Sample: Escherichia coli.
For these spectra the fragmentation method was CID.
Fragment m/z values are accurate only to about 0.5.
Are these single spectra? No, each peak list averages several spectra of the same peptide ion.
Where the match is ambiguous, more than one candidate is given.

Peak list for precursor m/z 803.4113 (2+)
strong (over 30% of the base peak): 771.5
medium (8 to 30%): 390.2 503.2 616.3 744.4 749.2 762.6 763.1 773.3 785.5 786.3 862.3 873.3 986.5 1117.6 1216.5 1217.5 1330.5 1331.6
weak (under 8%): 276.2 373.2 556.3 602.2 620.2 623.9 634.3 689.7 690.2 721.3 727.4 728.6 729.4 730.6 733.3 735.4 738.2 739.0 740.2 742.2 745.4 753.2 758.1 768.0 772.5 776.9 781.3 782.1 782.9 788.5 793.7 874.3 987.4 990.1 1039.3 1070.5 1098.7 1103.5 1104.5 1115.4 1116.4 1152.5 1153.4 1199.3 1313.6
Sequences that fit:
1. M[Oxidation]KNTELEQLINEK: very strong
Explained intensity: 33%
Protein: GTP cyclohydrolase 1 type 2 homolog (ybgI, P0AFP6)
Species: Escherichia coli
Ions assigned: 503.2 -> y4+, 616.3 -> y5+, 744.4 -> y6+, 873.3 -> y7+, 986.5 -> y8+, 1115.4 -> y9+, 620.2 -> b5+, 733.3 -> b6+, 862.3 -> b7+, 1103.5 -> b9+, 727.4 -> y6-NH3+, 602.2 -> b5-H2O+, 390.2 -> y3+ or b3+, 1216.5 -> y10+ or b10+, 1330.5 -> b11+ or y11+, 745.4 -> y6+ isotope, 874.3 -> y7+ isotope, 987.4 -> y8+ isotope, 1104.5 -> b9+ isotope, 1116.4 -> y9+ isotope